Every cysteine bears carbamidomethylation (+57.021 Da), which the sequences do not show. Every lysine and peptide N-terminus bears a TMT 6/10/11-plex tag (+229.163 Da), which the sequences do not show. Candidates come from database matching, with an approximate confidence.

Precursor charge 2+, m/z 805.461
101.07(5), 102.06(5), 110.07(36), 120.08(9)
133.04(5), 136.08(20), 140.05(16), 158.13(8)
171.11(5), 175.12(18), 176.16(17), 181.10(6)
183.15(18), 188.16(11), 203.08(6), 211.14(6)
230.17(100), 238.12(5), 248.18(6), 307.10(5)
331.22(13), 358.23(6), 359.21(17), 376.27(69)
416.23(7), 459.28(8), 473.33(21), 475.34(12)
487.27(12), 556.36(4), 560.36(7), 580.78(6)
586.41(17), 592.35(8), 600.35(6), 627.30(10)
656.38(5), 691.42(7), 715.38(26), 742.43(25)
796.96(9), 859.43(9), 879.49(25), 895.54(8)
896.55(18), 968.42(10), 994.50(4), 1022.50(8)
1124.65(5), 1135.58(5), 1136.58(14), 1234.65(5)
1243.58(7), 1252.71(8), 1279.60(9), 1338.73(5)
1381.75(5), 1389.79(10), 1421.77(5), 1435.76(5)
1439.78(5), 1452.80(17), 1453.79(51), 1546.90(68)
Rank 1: EGALDSGYLVK 99%
Modifications: only the fixed ones
Elemental formula: C67[13C]8H122N14[15N]2O22
Intensity explained: 37%
Precursor neutral mass: 1608.907 Da
Order not shown by the fragments: S6-G7
Labelled peaks: 376.27 -> y1, 475.34 -> y2, 895.54 -> y6, 359.21 -> b1, 416.23 -> b2, 487.27 -> b3, 600.35 -> b4, 715.38 -> b5, 859.43 -> b7, 1022.50 -> b8, 1135.58 -> b9, 1234.65 -> b10, 331.22 -> a1, 459.28 -> a3, 994.50 -> a8, 102.06 -> imm E, 136.08 -> imm Y, 230.17 -> intact tag

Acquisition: The sample analysed here came from Nematostella vectensis. The proteins underwent trypsin digestion. Data acquired on Q Exactive.